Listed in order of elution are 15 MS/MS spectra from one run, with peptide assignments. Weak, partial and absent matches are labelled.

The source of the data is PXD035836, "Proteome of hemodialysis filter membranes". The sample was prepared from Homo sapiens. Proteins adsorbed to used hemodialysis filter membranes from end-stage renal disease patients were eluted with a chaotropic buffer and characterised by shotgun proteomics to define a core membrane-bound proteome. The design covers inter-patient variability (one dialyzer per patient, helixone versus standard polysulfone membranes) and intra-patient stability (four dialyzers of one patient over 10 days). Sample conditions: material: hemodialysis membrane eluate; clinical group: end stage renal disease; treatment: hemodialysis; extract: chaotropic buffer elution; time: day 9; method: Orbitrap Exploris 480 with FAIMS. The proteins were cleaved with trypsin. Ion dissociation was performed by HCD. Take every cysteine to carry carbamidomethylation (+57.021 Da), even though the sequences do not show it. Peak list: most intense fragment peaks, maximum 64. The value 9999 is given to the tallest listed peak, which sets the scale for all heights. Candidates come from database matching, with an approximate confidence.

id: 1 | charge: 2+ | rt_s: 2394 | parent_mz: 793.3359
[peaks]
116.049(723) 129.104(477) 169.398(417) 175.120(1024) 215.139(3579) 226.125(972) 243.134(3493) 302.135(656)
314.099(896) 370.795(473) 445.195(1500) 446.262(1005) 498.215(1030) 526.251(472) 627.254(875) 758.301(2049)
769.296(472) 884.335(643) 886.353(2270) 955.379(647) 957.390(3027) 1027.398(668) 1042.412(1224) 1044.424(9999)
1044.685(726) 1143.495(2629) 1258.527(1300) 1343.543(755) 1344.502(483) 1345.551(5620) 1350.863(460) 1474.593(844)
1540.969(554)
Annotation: 175.120 -> y1 +R, 498.215 -> y3 +YC, 884.335 -> y6 +QM(+15.99)E(-18.01), 955.379 -> y7 +A, 1042.412 -> y8 +S, 1343.543 -> y11 +SDV, 243.134 -> b2 +LE, 445.195 -> b4 +SD, 526.251 -> b5-18, 215.139 -> a2, 302.135 -> int(SDV)
First choice: LESDVSAQM(+15.99)E(-18.01)YCR
Assignment confidence: favoured, 70%
Competing matches: LESDVS(-18.01)AQM(+15.99)EYCR (outside chance, 5%); something else (outside chance, 25%)

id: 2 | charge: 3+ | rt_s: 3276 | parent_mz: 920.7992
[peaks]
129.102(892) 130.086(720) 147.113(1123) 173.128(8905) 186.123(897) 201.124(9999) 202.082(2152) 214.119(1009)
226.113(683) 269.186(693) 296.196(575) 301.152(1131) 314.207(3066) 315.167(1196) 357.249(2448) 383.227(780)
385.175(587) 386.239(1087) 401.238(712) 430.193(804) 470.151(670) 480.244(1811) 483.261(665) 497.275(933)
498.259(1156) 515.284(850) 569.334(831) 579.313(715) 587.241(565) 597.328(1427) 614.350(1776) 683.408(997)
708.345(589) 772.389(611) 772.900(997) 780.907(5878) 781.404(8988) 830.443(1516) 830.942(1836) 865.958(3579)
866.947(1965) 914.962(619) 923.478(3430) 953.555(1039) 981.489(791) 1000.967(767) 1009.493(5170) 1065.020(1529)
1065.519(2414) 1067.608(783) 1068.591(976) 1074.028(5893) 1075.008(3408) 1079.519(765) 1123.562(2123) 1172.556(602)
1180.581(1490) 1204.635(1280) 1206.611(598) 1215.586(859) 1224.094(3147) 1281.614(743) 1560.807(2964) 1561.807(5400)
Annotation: 147.113 -> y1 +K, 357.249 -> y3 +PL, 683.408 -> y6 +PTQ, 953.555 -> y8 +NR, 1067.608 -> y9 +N, 1204.635 -> y10 +H, 1560.807 -> y13 +PMQ, 780.907 -> y13^2+, 830.443 -> y14^2+ +V, 865.958 -> y15^2+ +A, 923.478 -> y16^2+ +N(+0.98), 1009.493 -> y18^2+ +GD, 1074.028 -> y19^2+ +E, 1123.562 -> y20^2+ +V, 1180.581 -> y21^2+ +N, 1224.094 -> y22^2+ +S, 201.124 -> b2 +SL, 314.207 -> b3 +L, 401.238 -> b4 +S, 515.284 -> b5 +N, 614.350 -> b6 +V, 129.102 -> y1-18, 130.086 -> y1-17, 569.334 -> y5-17, 772.389 -> y13-17^2+, 914.962 -> y16-17^2+, 1065.020 -> y19-18^2+, 1065.519 -> y19-17^2+, 1215.586 -> y22-17^2+, 296.196 -> b3-18, 383.227 -> b4-18, 497.275 -> b5-18, 498.259 -> b5-17, 597.328 -> b6-17, 1079.519 -> b20-17^2+, 173.128 -> a2, 186.123 -> int(NV-28), 202.082 -> int(SN), 214.119 -> int(NV), 301.152 -> int(SNV), 315.167 -> int(LSN), 430.193 -> int(SNVE), 781.404 -> y13^2+ iso1, 830.942 -> y14^2+ iso1, 1561.807 -> y13 iso1
First choice: SLLSNVEGDN(+0.98)AVPMQHNNRPTQPLK
Assignment confidence: probable, 95%
Mods: deamidation on N10
Molecular formula: C116H190N36O40S
Matched intensity: 85%
Cleavages seen: 16 of 24
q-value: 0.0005
Protein match: Carbonic anhydrase 1 (CA1, P00915)
Species: Homo sapiens
Residues the ladder does not order: S1-L2, G8-D9, P13-Q15, N18-R19, P20-Q22, P23-L24

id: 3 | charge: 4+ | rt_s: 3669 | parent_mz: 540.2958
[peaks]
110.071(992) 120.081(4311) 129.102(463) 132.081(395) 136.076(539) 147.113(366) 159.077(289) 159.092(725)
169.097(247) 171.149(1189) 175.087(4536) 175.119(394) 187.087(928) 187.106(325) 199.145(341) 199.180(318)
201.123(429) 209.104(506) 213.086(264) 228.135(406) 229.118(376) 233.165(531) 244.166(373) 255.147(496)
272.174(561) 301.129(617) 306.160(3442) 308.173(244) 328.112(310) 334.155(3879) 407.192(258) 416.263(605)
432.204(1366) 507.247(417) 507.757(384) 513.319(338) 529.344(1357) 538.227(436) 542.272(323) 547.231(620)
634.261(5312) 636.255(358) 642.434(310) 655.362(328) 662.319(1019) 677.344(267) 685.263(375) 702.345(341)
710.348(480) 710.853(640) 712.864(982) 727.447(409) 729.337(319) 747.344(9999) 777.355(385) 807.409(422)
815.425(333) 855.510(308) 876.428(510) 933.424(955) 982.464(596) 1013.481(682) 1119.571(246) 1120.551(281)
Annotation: 175.119 -> y1 +R, 416.263 -> y3 +LQ, 529.344 -> y4 +L, 642.434 -> y5 +L, 301.129 -> b2 +YH, 1013.481 -> b8, 507.247 -> b8^2+, 710.348 -> b12^2+, 815.425 -> b14^2+ +PL, 110.071 -> imm. H, 136.076 -> imm. Y, 710.853 -> b12^2+ iso1
First choice: YHMLSRPQPPPDPLLLQR
Assignment confidence: favoured, 70%
Competing matches: something else (outside chance, 30%)

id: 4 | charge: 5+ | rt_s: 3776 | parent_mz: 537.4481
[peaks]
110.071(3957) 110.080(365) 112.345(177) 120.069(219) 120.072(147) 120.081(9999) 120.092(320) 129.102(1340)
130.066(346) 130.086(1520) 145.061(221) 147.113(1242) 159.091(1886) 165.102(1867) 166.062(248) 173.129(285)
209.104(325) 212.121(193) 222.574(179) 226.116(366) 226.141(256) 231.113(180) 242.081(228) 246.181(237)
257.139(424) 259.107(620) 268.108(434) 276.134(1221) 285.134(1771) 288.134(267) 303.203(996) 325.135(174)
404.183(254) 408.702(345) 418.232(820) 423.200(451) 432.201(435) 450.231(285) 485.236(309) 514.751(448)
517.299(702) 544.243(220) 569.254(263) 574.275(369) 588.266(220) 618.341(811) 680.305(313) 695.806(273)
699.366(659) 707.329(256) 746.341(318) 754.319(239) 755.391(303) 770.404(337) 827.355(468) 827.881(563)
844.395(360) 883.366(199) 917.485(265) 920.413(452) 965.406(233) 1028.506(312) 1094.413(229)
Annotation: 147.113 -> y1 +K, 246.181 -> y2 +V, 303.203 -> y3 +G, 418.232 -> y4 +D, 517.299 -> y5 +V, 618.341 -> y6 +T, 755.391 -> y7 +H, 1028.506 -> y10 +GSE, 514.751 -> y10^2+, 432.201 -> y12^3+ +EH, 920.413 -> y17^2+, 276.134 -> b2 +FQ, 423.200 -> b3 +F, 707.329 -> b5 +HF, 844.395 -> b6 +H, 544.243 -> b8^2+ +WG, 129.102 -> y1-18, 130.086 -> y1-17, 574.275 -> y11-18^2+, 746.341 -> y14-18^2+, 259.107 -> b2-17, 827.355 -> b6-17, 145.061 -> int(GS), 257.139 -> int(FH-28), 285.134 -> int(FH), 110.071 -> imm. H, 120.081 -> imm. F, 159.091 -> imm. W
First choice: FQFHFHWGSTNEHGSEHTVDGVK
Assignment confidence: secure, 99%
Mods: none
Molecular formula: C121H163N35O36
Matched intensity: 74%
Cleavages seen: 14 of 22
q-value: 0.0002
Protein match: Carbonic anhydrase 1 (CA1, P00915)
Species: Homo sapiens
Residues the ladder does not order: F1-Q2, H4-F5, W7-G8, S9-N11, E12-H13, G14-E16

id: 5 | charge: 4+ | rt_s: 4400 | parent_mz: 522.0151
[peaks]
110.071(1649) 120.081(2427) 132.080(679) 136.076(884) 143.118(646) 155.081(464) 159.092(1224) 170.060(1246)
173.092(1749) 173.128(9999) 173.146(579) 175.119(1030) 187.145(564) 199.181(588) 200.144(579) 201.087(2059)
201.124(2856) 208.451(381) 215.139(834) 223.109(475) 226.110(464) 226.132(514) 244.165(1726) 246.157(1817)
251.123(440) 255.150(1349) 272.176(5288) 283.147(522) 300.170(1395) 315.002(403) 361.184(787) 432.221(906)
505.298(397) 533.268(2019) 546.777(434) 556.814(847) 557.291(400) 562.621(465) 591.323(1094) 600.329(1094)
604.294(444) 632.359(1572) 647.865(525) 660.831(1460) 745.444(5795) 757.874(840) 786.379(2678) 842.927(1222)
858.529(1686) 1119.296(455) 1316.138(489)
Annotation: 175.119 -> y1 +R, 546.777 -> y8^2+, 604.294 -> y9^2+ +D, 660.831 -> y10^2+ +L, 757.874 -> y12^2+ +GH, 786.379 -> y13^2+ +G, 842.927 -> y14^2+ +L, 201.124 -> b2 +SL, 173.128 -> a2, 244.165 -> a3, 110.071 -> imm. H, 120.081 -> imm. F
First choice: SLAELGGHLDQ(+0.98)QVEEFRR
Assignment confidence: uncertain, 45%
Competing matches: SLAELGGHLDQQ(+0.98)VEEFRR (uncertain, 40%); something else (outside chance, 15%)
Protein match: Apolipoprotein A-IV (APOA4, P06727)
Species: Homo sapiens

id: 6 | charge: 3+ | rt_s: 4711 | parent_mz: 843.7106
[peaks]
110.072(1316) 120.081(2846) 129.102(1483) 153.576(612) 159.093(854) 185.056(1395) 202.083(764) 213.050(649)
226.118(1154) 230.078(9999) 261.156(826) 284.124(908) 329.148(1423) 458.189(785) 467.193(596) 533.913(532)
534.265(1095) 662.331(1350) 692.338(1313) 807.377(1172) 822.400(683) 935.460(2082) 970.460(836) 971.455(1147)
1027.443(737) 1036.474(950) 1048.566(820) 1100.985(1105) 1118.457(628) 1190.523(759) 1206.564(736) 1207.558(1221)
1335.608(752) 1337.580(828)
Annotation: 261.156 -> y2 +NK, 534.265 -> y4 +WS, 692.338 -> y6 +GT, 935.460 -> y8 +KD, 1036.474 -> y17^2+, 1100.985 -> y18^2+ +E, 230.078 -> b2 +DN, 329.148 -> b3 +V, 458.189 -> b4 +E, 129.102 -> y1-18, 1027.443 -> y17-18^2+, 213.050 -> b2-17, 202.083 -> a2, 120.081 -> imm. F, 159.093 -> imm. W
First choice: DNVEM(+15.99)DTFQ(-17.03)IECLKDGTWSNK
Assignment confidence: outside chance, 35%
Competing matches: something else (favoured, 65%)

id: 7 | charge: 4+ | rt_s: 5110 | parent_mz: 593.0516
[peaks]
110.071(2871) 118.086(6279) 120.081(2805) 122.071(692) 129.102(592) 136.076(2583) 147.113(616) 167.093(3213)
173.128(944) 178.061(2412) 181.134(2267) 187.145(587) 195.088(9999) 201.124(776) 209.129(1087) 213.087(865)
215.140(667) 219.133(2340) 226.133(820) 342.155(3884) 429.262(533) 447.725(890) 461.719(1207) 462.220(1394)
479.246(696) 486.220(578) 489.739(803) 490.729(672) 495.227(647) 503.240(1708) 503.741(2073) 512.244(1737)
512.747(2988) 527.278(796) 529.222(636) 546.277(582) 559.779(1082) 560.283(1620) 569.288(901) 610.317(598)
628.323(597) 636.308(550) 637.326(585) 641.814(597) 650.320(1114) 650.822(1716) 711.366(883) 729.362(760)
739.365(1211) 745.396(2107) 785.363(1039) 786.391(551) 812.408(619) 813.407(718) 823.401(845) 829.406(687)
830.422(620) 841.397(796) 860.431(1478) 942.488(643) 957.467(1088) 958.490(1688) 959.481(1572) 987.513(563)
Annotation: 118.086 -> y1 +V, 219.133 -> y2 +T, 745.396 -> y6, 860.431 -> y7 +D, 957.467 -> y8 +P, 479.246 -> y8^2+, 195.088 -> b2 +GH, 342.155 -> b3 +F, 785.363 -> b7, 461.719 -> b8^2+ +H, 512.244 -> b9^2+ +T, 650.320 -> b11^2+ +IY, 201.124 -> y2-18, 527.278 -> y9-17^2+, 503.240 -> b9-18^2+, 559.779 -> b10-18^2+, 167.093 -> a2, 187.145 -> int(TI-28), 213.087 -> int(PD), 215.140 -> int(TI), 529.222 -> int(PDCR), 110.071 -> imm. H, 120.081 -> imm. F, 136.076 -> imm. Y, 462.220 -> b8^2+ iso1, 503.741 -> b9-18^2+ iso1, 650.822 -> b11^2+ iso1
First choice: GHFLSGWHTIYLPDCRPLTV
Assignment confidence: secure, 99%
Mods: only the fixed ones
Molecular formula: C110H161N29O28S
Matched intensity: 62%
Cleavages seen: 11 of 19
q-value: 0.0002
Protein match: Ficolin-2 (FCN2, Q15485)
Species: Homo sapiens
Residues the ladder does not order: G1-H2, L4-W7, I10-Y11, C15-L18

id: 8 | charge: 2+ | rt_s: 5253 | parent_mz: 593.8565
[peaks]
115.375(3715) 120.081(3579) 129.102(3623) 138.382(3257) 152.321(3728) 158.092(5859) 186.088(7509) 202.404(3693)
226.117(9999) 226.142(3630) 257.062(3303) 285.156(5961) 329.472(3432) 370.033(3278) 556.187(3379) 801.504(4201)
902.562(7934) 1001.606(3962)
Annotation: 801.504 -> y7, 902.562 -> y8 +T, 1001.606 -> y9 +V, 186.088 -> b2 +NA, 285.156 -> b3 +V, 129.102 -> y1-18, 158.092 -> a2
First choice: NAVTVLTLLDK
Assignment confidence: favoured, 75%
Competing matches: something else (outside chance, 25%)

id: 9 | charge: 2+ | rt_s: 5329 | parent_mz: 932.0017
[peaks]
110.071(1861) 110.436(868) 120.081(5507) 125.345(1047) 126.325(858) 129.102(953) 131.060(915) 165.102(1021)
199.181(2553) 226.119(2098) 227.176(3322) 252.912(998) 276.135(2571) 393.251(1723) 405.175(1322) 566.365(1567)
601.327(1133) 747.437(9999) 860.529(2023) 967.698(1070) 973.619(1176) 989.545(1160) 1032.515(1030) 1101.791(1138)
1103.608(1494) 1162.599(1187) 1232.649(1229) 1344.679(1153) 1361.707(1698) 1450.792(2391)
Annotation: 393.251 -> y3 +FVK, 747.437 -> y7, 860.529 -> y8 +I, 1103.608 -> y10 +NE, 1232.649 -> y11 +E, 1361.707 -> y12 +E, 227.176 -> b2 +LI, 129.102 -> y1-18, 1344.679 -> y12-17, 199.181 -> a2, 276.135 -> int(FQ), 405.175 -> int(FQE), 120.081 -> imm. F
First choice: LIFQEENEIPASVFVK
Assignment confidence: probable, 90%
Mods: none
Molecular formula: C87H135N19O26
Matched intensity: 62%
Cleavages seen: 7 of 15
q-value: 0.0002
Protein match: Caveolae-associated protein 2 (CAVIN2, O95810)
Species: Homo sapiens
Residues the ladder does not order: F3-Q4, N7-E8, P10-V13, F14-K16

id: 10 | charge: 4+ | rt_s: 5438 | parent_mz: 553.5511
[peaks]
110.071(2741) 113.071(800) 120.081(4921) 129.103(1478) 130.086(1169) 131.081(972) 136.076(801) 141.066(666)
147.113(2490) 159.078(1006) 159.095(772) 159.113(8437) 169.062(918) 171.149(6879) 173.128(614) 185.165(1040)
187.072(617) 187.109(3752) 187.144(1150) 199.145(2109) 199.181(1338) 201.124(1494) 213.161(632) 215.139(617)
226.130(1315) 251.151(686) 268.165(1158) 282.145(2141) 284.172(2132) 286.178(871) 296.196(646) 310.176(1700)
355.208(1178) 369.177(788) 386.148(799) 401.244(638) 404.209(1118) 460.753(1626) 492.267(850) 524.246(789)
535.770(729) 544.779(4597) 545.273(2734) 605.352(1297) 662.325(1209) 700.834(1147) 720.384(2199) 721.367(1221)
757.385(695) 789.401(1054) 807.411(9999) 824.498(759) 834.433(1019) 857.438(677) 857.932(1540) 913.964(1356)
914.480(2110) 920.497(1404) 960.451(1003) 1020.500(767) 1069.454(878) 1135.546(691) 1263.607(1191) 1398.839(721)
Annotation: 147.113 -> y1 +K, 310.176 -> y2 +Y, 834.433 -> y7, 1020.500 -> y8 +W, 1135.546 -> y9 +D, 1263.607 -> y10 +Q, 700.834 -> y11^2+ +H, 757.385 -> y12^2+ +L, 857.438 -> y14^2+ +TV, 913.964 -> y15^2+ +L, 199.145 -> b2 +VV, 286.178 -> b3 +S, 129.103 -> y1-18, 130.086 -> y1-17, 268.165 -> b3-18, 171.149 -> a2, 401.244 -> int(SVLT), 110.071 -> imm. H, 136.076 -> imm. Y
First choice: VVSVLTVLHQDWLN(-17.03)GKEYK
Assignment confidence: favoured, 70%
Competing matches: something else (outside chance, 30%)

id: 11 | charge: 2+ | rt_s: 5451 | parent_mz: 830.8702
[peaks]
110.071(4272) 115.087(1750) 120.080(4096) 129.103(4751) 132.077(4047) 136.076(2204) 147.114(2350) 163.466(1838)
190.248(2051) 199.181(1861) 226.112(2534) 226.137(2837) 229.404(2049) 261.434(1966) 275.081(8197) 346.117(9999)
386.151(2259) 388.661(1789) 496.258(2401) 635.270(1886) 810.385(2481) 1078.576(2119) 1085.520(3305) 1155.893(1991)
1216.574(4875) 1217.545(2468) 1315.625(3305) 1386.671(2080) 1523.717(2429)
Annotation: 147.114 -> y1 +K, 496.258 -> y3 +WY, 810.385 -> y6 +GAW, 1085.520 -> y8 +FQ, 1216.574 -> y9 +M, 1315.625 -> y10 +V, 1386.671 -> y11 +A, 275.081 -> b2 +NC, 346.117 -> b3 +A, 129.103 -> y1-18, 120.080 -> imm. F, 136.076 -> imm. Y
First choice: NCAVMFQGAWWYK
Assignment confidence: secure, 99%
Mods: only the fixed ones
Molecular formula: C78H105N19O18S2
Matched intensity: 55%
Cleavages seen: 7 of 12
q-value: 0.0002
Protein match: Ficolin-2 (FCN2, Q15485)
Species: Homo sapiens
Residues the ladder does not order: N1-C2, F6-Q7, G8-W10, W11-Y12

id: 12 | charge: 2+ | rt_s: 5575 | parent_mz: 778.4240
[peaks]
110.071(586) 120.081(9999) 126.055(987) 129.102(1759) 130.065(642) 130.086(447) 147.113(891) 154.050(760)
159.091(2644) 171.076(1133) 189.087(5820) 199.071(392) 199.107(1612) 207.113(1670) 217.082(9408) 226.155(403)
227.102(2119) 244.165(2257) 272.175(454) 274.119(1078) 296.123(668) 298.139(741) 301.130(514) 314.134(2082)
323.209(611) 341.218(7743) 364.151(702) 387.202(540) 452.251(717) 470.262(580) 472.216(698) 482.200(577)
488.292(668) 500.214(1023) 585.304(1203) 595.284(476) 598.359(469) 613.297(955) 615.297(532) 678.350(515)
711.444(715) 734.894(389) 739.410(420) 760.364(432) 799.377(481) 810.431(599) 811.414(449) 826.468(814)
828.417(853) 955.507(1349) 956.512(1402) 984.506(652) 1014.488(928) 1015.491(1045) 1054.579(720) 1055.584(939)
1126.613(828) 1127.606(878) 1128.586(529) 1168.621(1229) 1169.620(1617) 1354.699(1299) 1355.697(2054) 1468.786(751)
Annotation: 147.113 -> y1 +K, 244.165 -> y2 +P, 341.218 -> y3 +P, 226.155 -> b2 +KP, 129.102 -> y1-18, 130.086 -> y1-17, 323.209 -> y3-18, 120.081 -> imm. F
First choice: KPFSIEDVEVAPPK
Assignment confidence: outside chance, 15%
Competing matches: SK(+14.02)ESVPEFPLSPPK (outside chance, 5%); SKESVPE(+14.02)FPLSPPK (outside chance, 5%); SKE(+14.02)SVPEFPLSPPK (outside chance, 5%); something else (favoured, 70%)

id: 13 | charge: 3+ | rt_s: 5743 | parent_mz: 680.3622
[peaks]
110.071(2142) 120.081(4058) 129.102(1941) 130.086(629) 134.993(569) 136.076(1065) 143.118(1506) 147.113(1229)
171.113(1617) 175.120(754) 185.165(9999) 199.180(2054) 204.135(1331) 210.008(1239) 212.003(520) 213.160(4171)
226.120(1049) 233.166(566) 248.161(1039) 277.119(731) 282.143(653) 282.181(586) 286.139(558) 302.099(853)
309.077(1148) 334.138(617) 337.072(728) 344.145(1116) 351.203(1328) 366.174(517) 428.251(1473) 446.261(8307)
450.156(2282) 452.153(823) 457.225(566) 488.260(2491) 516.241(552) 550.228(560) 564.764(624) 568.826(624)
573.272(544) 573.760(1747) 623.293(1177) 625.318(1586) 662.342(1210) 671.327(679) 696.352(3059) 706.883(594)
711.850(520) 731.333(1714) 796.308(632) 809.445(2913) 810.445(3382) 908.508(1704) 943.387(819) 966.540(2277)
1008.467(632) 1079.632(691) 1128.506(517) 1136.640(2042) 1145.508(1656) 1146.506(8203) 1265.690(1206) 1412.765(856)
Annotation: 175.120 -> y1 +R, 966.540 -> y9, 1079.632 -> y10 +L, 1136.640 -> y11 +G, 568.826 -> y11^2+, 1265.690 -> y12 +E, 1412.765 -> y13 +F, 706.883 -> y13^2+, 171.113 -> b2 +VA, 286.139 -> b3 +D, 143.118 -> a2, 120.081 -> imm. F
First choice: VADDLLFEGLLT(-18.01)PEGAQIR
Assignment confidence: outside chance, 25%
Competing matches: VADDLLFEGLLTPE(-18.01)GAQIR (outside chance, 15%); something else (uncertain, 60%)

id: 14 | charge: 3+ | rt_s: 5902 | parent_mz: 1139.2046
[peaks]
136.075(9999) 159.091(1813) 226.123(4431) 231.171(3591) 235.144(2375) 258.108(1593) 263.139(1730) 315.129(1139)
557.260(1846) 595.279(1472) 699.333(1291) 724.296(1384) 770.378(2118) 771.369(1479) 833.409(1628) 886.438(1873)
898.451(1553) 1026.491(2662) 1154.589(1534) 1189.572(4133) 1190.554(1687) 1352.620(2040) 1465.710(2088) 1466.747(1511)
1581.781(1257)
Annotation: 231.171 -> y2 +VI, 699.333 -> b6, 770.378 -> b7 +A, 898.451 -> b8 +Q, 1026.491 -> b9 +Q, 1189.572 -> b10 +Y, 595.279 -> b10^2+, 1352.620 -> b11 +Y, 1465.710 -> b12 +L, 235.144 -> int(YV-28), 258.108 -> int(EQ), 263.139 -> int(YV), 315.129 -> int(ANE), 136.075 -> imm. Y, 159.091 -> imm. W
First choice: LRDANEAQQYYLDADEAEAWIGEQELYVI
Assignment confidence: probable, 90%
Mods: none
Molecular formula: C152H223N37O53
Matched intensity: 68%
Cleavages seen: 8 of 28
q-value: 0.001
Protein match: Spectrin beta chain, erythrocytic (SPTB, P11277)
Species: Homo sapiens
Residues the ladder does not order: L1-E6, D13-Y27, V28-I29

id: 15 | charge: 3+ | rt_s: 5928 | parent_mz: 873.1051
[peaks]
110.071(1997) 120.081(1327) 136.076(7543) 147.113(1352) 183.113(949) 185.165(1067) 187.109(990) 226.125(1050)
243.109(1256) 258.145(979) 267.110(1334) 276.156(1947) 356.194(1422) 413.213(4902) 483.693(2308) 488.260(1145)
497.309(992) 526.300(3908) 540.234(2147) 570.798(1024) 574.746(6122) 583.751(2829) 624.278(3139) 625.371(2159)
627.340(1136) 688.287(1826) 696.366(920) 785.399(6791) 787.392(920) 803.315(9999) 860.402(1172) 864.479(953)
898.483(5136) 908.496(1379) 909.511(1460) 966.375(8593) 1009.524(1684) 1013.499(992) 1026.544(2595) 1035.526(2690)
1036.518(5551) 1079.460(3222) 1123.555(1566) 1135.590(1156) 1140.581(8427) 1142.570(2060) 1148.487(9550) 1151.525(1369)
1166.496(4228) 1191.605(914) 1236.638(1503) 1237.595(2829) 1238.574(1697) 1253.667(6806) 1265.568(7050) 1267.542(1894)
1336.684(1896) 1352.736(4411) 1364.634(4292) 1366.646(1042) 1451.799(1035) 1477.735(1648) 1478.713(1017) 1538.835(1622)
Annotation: -
First choice: no confident match